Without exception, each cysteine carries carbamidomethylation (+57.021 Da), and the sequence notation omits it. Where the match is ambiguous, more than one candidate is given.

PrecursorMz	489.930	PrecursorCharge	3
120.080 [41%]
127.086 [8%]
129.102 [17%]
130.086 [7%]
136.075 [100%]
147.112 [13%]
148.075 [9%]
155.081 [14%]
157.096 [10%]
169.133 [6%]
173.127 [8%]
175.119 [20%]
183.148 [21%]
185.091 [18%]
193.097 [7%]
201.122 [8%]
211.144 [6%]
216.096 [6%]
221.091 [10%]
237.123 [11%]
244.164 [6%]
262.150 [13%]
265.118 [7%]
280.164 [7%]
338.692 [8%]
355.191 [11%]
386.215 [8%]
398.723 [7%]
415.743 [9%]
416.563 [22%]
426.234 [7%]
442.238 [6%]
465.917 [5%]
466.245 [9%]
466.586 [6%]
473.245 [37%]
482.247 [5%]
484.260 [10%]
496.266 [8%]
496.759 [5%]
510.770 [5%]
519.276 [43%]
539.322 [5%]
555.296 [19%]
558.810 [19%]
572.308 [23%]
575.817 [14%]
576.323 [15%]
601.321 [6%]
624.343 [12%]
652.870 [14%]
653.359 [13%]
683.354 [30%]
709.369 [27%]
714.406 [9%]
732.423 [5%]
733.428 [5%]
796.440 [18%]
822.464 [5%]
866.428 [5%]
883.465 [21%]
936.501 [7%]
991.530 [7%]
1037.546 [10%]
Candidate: YGPITNIHVSPNR (confidence 99%)
PTMs: none
Formula: C65H102N20O19
Intensity explained: 55%
Bonds covered: 10 of 12
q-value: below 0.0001
Protein's organism: Caenorhabditis elegans
Order not fixed by the main ion series: Y1-G2, P11-N12
Peak assignments:
ion	m/z
int(GP-CO)	127.09
Imm-Y	136.08
int(GP)	155.08
int(SP-CO)	157.10
y1	175.12
int(PI-CO)	183.15
int(SP)	185.09
a2	193.10
int(PI)	211.14
int(TN)	216.10
b2	221.09
y4^2+	237.12
y6^2+	355.19
y3	386.22
y11^3+	416.56
int(PITN)	426.23
y4	473.25
y9-NH3^2+	510.77
y9^2+	519.28
y5	572.31
y10^2+	575.82
y10^2+ isotope	576.32
y11^2+	624.34
y6	709.37
y7	822.46
y8	936.50
y9	1037.55

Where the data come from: The analysed material came from Caenorhabditis elegans. Sample conditions: material: embryos; treatment: heat stress (26 °C); extract: GFP-Trap immunoprecipitation. The proteins underwent trypsin digestion. Spectra were acquired by HCD fragmentation; the instrument was Orbitrap Exploris 480.